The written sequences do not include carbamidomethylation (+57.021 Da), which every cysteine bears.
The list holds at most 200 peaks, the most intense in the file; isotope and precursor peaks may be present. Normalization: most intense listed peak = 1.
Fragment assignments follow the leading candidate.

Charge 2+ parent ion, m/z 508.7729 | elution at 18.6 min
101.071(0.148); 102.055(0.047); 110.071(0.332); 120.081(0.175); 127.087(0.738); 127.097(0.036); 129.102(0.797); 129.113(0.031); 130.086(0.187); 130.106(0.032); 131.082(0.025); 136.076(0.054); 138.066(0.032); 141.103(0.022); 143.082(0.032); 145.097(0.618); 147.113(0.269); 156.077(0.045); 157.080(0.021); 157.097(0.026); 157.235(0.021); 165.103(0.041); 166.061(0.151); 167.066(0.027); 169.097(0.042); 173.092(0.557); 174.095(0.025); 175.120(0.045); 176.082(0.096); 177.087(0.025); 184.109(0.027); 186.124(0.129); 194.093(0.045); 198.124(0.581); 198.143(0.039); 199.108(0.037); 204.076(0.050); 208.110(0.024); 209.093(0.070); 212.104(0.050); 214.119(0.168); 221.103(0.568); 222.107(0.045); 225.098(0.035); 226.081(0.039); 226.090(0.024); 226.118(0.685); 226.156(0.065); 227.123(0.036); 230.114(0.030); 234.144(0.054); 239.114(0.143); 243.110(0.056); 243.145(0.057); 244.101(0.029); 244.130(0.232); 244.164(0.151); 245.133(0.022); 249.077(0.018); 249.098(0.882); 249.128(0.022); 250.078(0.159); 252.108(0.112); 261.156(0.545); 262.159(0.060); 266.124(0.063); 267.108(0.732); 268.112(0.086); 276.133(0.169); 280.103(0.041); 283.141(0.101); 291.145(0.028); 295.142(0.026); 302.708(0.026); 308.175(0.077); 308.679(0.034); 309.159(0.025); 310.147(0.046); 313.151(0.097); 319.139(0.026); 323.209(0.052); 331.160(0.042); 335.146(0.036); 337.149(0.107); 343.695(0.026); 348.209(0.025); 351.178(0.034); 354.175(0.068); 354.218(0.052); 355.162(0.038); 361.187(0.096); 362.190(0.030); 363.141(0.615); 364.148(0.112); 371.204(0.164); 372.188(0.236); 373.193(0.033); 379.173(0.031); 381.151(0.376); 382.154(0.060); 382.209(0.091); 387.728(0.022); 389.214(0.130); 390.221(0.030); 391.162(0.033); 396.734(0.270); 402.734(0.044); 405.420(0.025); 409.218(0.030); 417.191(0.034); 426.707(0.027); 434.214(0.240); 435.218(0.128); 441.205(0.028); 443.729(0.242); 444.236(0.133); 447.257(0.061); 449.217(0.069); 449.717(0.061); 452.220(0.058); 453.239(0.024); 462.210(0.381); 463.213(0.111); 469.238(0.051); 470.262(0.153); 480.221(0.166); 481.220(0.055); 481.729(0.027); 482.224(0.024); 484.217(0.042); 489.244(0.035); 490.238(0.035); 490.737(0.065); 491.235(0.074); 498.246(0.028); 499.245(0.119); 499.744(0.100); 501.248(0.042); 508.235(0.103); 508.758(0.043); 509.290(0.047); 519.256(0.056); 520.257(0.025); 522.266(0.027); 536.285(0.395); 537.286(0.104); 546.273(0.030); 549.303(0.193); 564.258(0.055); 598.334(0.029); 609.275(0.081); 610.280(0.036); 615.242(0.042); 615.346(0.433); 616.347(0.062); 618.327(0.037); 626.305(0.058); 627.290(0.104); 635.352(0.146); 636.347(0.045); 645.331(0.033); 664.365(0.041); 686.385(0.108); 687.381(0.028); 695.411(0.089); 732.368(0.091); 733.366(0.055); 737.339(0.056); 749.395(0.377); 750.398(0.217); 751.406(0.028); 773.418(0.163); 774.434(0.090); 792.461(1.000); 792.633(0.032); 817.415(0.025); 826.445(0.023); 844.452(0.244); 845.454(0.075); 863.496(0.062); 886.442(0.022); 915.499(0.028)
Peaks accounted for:
y1-H2O	129.10
y1-NH3	130.09
y1-H2O iso1	130.11
a2	145.10
y1	147.11
b2	173.09
b2 iso1	174.10
AAS-H2O internal	212.10
b3-H2O	226.12
b3-H2O iso1	227.12
AAS internal	230.11
y2	234.14
b3	244.13
b3 iso1	245.13
PAN internal	283.14
y6^2	308.18
y6^2 iso1	308.68
b4-H2O	313.15
b4	331.16
y7^2	343.70
APAN internal	354.18
ANVS internal	372.19
ANVS internal iso1	373.19
PANV internal	382.21
y4	447.26
PANVS internal	469.24
b6	499.25
y6	615.35
y6 iso1	616.35
y7	686.39
y8	773.42
y9-H2O	826.45
y9	844.45
y9 iso1	845.45
y10	915.50
Match: TAASAPANVSK
Posterior probability: 0.99
Elemental formula: C42H73N13O16; Calculated mass: 1015.5298 Da; Error: +1.4 ppm; Intensity explained: 26%; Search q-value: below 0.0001; Order not fixed by the main ion series: N8-V9
Looks chimeric with: EHNVFQNK [z=2] - y2 261.16, b2 267.11, b3 381.15, y3 389.21, b4 480.22, y4 536.29, b5 627.29, y5 635.35, y6 749.40

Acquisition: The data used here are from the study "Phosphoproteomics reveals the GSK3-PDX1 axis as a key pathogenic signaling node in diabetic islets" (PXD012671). The study's record names Homo sapiens and Mus musculus. The sample: material: pancreatic islets. Proteolytic enzyme: trypsin. Data were collected with HCD fragmentation on Q Exactive.